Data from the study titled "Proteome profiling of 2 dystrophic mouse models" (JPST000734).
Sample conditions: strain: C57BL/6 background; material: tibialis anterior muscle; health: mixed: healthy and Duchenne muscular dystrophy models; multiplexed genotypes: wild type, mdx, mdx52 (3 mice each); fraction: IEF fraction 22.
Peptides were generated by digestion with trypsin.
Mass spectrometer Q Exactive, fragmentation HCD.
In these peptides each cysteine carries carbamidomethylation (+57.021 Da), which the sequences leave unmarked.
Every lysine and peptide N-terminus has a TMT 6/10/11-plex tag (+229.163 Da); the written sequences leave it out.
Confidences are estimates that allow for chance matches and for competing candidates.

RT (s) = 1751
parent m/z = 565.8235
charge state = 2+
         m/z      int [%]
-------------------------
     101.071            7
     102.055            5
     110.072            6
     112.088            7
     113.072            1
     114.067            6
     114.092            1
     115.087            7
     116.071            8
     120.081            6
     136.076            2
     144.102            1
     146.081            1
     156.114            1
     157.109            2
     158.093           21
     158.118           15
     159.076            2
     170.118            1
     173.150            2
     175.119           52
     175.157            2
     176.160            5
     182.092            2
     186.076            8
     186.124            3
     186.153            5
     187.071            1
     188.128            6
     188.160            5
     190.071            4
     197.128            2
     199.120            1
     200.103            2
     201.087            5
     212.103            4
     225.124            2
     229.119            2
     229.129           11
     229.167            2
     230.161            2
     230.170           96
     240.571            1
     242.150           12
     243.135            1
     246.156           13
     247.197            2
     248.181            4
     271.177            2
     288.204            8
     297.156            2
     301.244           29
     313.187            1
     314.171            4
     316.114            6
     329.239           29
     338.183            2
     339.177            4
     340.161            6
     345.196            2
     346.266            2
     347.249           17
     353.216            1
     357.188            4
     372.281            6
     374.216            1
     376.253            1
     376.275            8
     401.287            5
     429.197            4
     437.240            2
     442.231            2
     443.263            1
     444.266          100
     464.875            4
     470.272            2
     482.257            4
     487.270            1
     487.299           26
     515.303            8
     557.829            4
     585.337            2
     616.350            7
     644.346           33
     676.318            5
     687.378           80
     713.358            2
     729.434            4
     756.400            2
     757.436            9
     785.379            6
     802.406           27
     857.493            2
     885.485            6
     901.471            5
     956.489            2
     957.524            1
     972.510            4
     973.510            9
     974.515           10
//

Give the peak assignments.
y1 (175.119); y2 (246.156); y3 (374.216); y4 (487.299); y6 (687.378); y7 (802.406); b1 (329.239); b2 (444.266); b3 (515.303); b4 (644.346); b5 (757.436); b6 (885.485); y1-H2O (157.109); y1-NH3 (158.093); y2-NH3 (229.129); y3-NH3 (357.188); y4-NH3 (470.272); y7-NH3 (785.379); a1 (301.244); a4 (616.350); a5 (729.434); a6 (857.493); N(+0.98)A-CO internal (159.076); N(+0.98)A internal (187.071); QA internal (200.103); AE internal (201.087); EL-H2O internal (225.124); LQ internal (242.150); EL internal (243.135); LQA internal (313.187); AEL internal (314.171); N(+0.98)AE internal (316.114); N(+0.98)AEL internal (429.197); AELQ internal (442.231); immonium Q (101.071); immonium E (102.055); immonium R-NH3 (112.088); cleaved tag (230.170)

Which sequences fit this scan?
{"VN(+0.98)AELQAR": "99%"}

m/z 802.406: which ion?
m/z 802.406 is labelled y7, which refers to the last 7 residues (NAELQAR), charge 1+.

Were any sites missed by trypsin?
Zero.